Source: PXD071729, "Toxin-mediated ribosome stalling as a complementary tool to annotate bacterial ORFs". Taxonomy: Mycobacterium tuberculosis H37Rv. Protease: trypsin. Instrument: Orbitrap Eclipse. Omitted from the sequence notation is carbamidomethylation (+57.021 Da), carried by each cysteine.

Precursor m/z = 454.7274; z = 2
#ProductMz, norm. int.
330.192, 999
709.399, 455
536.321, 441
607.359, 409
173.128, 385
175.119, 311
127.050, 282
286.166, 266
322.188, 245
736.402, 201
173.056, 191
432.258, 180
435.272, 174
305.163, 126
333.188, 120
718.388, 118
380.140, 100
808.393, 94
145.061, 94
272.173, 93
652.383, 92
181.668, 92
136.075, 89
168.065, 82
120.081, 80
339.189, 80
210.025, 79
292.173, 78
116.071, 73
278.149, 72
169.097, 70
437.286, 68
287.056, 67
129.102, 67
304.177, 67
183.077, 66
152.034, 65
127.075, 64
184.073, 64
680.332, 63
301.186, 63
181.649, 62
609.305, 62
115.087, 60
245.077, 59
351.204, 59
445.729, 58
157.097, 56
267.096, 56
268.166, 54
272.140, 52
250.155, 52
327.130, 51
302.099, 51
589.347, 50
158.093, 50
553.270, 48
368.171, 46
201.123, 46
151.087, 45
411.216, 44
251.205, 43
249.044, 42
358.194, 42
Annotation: 120.081 immonium F, 145.061 a2, 158.093 y1-NH3, 173.056 b2, 175.119 y1, 302.099 b3, 304.177 y2-H2O, 305.163 y2-NH3, 322.188 y2, 435.272 y3, 536.321 y4, 589.347 y5-H2O, 607.359 y5, 718.388 y6-H2O, 736.402 y6
Possible identities: {"GDEATIFR": "99%"}
Formula: C39H61N11O14; Error: +0.3 ppm; Explained intensity: 33%; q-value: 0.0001; Source protein: Probable oxalyl-CoA decarboxylase OxcA (oxcA, O53639); Location: 486-493; Stretches of unproven order: G1-D2